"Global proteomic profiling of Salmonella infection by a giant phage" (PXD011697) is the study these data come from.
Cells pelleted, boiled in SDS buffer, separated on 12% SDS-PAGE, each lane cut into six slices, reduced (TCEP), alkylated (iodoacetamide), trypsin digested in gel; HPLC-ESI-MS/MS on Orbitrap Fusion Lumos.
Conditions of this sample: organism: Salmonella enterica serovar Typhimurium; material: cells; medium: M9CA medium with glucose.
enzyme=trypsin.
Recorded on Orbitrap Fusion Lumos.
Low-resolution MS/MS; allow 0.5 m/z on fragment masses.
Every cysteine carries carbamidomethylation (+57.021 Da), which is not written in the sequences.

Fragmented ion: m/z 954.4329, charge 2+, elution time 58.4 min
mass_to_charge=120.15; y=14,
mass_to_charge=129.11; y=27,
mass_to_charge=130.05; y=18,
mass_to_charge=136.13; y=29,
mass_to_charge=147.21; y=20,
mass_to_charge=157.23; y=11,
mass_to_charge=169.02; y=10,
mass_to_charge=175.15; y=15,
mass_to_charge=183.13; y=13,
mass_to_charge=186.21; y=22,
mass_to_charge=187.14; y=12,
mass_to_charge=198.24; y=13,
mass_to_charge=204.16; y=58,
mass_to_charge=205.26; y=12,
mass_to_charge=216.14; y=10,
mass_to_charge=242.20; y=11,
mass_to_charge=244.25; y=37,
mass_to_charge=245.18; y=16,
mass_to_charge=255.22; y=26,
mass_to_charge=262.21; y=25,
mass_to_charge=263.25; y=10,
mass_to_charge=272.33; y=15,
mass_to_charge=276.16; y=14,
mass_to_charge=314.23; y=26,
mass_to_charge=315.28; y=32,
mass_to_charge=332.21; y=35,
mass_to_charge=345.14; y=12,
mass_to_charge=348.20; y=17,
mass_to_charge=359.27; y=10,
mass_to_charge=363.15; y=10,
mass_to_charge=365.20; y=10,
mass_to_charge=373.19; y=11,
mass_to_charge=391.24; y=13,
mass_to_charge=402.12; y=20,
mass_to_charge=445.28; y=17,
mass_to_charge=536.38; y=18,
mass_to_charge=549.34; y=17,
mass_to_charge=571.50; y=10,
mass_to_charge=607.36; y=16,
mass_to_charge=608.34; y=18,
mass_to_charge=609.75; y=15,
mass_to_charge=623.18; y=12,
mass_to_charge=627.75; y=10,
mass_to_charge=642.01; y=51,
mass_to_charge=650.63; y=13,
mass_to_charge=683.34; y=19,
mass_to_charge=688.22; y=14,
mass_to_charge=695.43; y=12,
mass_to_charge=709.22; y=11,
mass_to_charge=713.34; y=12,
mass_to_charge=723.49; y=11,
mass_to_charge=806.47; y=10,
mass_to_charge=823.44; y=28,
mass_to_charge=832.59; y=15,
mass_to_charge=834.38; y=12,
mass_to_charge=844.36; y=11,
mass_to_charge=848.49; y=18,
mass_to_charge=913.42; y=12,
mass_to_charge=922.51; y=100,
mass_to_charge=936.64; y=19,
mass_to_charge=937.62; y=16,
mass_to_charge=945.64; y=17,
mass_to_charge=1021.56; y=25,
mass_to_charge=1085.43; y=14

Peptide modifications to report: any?
Yes, as follows: oxidation on M2.

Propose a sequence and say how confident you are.
FM(ox)GRDEFADGASYLQGK [99%]

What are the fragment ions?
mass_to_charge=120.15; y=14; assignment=?,
mass_to_charge=129.11; y=27; assignment=y1-H2O,
mass_to_charge=130.05; y=18; assignment=?,
mass_to_charge=136.13; y=29; assignment=imm Y,
mass_to_charge=147.21; y=20; assignment=y1,
mass_to_charge=157.23; y=11; assignment=?,
mass_to_charge=169.02; y=10; assignment=?,
mass_to_charge=175.15; y=15; assignment=?,
mass_to_charge=183.13; y=13; assignment=?,
mass_to_charge=186.21; y=22; assignment=y2-H2O,
mass_to_charge=187.14; y=12; assignment=?,
mass_to_charge=198.24; y=13; assignment=?,
mass_to_charge=204.16; y=58; assignment=y2,
mass_to_charge=205.26; y=12; assignment=?,
mass_to_charge=216.14; y=10; assignment=?,
mass_to_charge=242.20; y=11; assignment=?,
mass_to_charge=244.25; y=37; assignment=?,
mass_to_charge=245.18; y=16; assignment=?,
mass_to_charge=255.22; y=26; assignment=?,
mass_to_charge=262.21; y=25; assignment=?,
mass_to_charge=263.25; y=10; assignment=?,
mass_to_charge=272.33; y=15; assignment=?,
mass_to_charge=276.16; y=14; assignment=?,
mass_to_charge=314.23; y=26; assignment=y3-H2O,
mass_to_charge=315.28; y=32; assignment=?,
mass_to_charge=332.21; y=35; assignment=y3,
mass_to_charge=345.14; y=12; assignment=?,
mass_to_charge=348.20; y=17; assignment=?,
mass_to_charge=359.27; y=10; assignment=?,
mass_to_charge=363.15; y=10; assignment=?,
mass_to_charge=365.20; y=10; assignment=?,
mass_to_charge=373.19; y=11; assignment=?,
mass_to_charge=391.24; y=13; assignment=?,
mass_to_charge=402.12; y=20; assignment=?,
mass_to_charge=445.28; y=17; assignment=y4,
mass_to_charge=536.38; y=18; assignment=?,
mass_to_charge=549.34; y=17; assignment=?,
mass_to_charge=571.50; y=10; assignment=?,
mass_to_charge=607.36; y=16; assignment=?,
mass_to_charge=608.34; y=18; assignment=y5,
mass_to_charge=609.75; y=15; assignment=?,
mass_to_charge=623.18; y=12; assignment=b5,
mass_to_charge=627.75; y=10; assignment=?,
mass_to_charge=642.01; y=51; assignment=?,
mass_to_charge=650.63; y=13; assignment=?,
mass_to_charge=683.34; y=19; assignment=?,
mass_to_charge=688.22; y=14; assignment=?,
mass_to_charge=695.43; y=12; assignment=y6,
mass_to_charge=709.22; y=11; assignment=?,
mass_to_charge=713.34; y=12; assignment=?,
mass_to_charge=723.49; y=11; assignment=?,
mass_to_charge=806.47; y=10; assignment=?,
mass_to_charge=823.44; y=28; assignment=y8,
mass_to_charge=832.59; y=15; assignment=?,
mass_to_charge=834.38; y=12; assignment=?,
mass_to_charge=844.36; y=11; assignment=?,
mass_to_charge=848.49; y=18; assignment=?,
mass_to_charge=913.42; y=12; assignment=?,
mass_to_charge=922.51; y=100; assignment=?,
mass_to_charge=936.64; y=19; assignment=?,
mass_to_charge=937.62; y=16; assignment=?,
mass_to_charge=945.64; y=17; assignment=prec-H2O++,
mass_to_charge=1021.56; y=25; assignment=?,
mass_to_charge=1085.43; y=14; assignment=b9

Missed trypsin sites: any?
1 altogether: after R4.